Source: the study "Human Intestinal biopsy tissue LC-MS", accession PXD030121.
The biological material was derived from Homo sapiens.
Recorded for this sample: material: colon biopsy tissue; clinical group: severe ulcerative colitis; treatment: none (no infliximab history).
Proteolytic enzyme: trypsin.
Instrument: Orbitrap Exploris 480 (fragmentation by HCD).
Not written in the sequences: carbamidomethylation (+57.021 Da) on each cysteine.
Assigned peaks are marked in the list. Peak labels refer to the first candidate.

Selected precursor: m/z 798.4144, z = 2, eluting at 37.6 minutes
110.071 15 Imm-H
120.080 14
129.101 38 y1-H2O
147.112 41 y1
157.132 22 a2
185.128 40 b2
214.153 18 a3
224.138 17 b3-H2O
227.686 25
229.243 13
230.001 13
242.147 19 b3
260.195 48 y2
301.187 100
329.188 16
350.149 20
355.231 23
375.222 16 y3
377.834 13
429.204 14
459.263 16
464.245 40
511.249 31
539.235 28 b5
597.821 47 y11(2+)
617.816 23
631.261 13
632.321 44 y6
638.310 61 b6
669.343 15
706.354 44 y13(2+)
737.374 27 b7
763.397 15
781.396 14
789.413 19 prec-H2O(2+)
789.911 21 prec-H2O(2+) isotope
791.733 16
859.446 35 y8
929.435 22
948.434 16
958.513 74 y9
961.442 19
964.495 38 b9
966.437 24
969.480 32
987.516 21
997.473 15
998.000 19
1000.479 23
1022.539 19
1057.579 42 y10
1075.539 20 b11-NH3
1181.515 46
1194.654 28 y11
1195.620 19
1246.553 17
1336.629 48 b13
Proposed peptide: AIGCHVVNIGAEDLK
Probability correct: 0.99
Modifications: only the fixed ones
Elemental formula: C68H114N20O22S
Theoretical neutral mass: 1594.8137 Da
Error: +0.3 ppm
Share of listed intensity explained: 54%
Cleavages seen: 10 of 14
Protein match: Plastin-2 (LCP1, P13796)
Position in protein: 203-217
Species: Homo sapiens
Measured neutral mass: 1594.814 Da
Termini: one end was not made by the enzyme